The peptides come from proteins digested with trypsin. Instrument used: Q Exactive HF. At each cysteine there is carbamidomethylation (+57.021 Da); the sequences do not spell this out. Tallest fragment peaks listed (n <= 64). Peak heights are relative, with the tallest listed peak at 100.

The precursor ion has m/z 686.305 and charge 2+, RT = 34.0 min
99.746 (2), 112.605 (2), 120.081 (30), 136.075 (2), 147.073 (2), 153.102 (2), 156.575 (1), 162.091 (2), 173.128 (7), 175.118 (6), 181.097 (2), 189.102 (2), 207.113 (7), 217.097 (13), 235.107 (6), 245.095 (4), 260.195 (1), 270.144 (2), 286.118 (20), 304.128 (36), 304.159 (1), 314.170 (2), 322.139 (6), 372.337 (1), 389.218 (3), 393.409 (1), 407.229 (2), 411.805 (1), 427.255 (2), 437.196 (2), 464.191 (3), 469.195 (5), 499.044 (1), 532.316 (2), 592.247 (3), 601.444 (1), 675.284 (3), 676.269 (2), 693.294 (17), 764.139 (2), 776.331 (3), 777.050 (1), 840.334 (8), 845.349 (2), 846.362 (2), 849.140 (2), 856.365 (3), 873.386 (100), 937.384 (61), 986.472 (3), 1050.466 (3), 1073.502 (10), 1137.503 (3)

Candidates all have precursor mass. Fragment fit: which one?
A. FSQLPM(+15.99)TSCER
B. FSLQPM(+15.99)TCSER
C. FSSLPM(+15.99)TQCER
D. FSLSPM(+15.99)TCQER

FSSLPM(+15.99)TQCER, listed as C. b and y ions matched in the spectrum: 5 for A, 4 for B, 12 for C and 9 for D.

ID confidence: 0.99
Peak assignments:
120.081: immonium F
175.118: y1
207.113: a2
217.097: b2-H2O
235.107: b2
245.095: PM(+15.99) internal
304.128: b3-H2O
304.159: y2
322.139: b3
437.196: y7-CH4SO^2+
464.191: y3
469.195: y7^2+
592.247: y4
675.284: y5-H2O
676.269: y5-NH3
693.294: y5
776.331: y6-CH4SO
840.334: y6
873.386: y7-CH4SO
937.384: y7
986.472: y8-CH4SO
1050.466: y8
1073.502: y9-CH4SO
1137.503: y9